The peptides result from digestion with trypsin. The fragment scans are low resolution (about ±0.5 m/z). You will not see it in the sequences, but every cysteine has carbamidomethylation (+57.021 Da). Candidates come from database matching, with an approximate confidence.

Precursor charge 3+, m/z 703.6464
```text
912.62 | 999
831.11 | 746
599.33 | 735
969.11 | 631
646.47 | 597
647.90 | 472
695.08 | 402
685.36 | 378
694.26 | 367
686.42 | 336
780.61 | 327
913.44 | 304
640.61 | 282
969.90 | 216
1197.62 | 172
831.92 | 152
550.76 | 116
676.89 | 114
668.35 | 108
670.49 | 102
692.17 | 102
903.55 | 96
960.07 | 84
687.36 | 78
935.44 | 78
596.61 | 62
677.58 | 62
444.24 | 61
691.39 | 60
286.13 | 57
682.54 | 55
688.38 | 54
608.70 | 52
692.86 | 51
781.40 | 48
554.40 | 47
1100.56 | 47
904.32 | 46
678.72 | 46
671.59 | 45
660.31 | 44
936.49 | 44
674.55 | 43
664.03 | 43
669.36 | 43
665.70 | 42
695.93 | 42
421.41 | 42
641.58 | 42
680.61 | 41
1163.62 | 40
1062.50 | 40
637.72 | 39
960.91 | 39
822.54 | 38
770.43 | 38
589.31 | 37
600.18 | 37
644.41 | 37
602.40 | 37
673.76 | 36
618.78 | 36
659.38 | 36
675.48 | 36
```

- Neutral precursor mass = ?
  Mass (neutral) 2107.917 Da, computed as (m/z − 1.00728) × 3.

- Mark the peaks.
  286.13 [b3+], 444.24 [y3+], 589.31 [b6-H2O+], 640.61 [y15-H2O+++], 646.47 [y15+++ or b11-H2O++], 695.08 [y10++], 780.61 [y12++], 831.11 [y13++], 903.55 [y14-H2O++], 912.62 [y14++], 960.07 [y15-H2O++], 969.11 [y15++]

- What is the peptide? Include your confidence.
  TALYTGNYQHCINECHK
Reliability: almost certain

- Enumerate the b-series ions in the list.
  b3.

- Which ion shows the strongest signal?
  That's y14++ at m/z 912.62, in other words the last 14 residues (YTGNYQHCINECHK), charge 2+.

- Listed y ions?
  y3, y10, y12, y13, y14 and y15.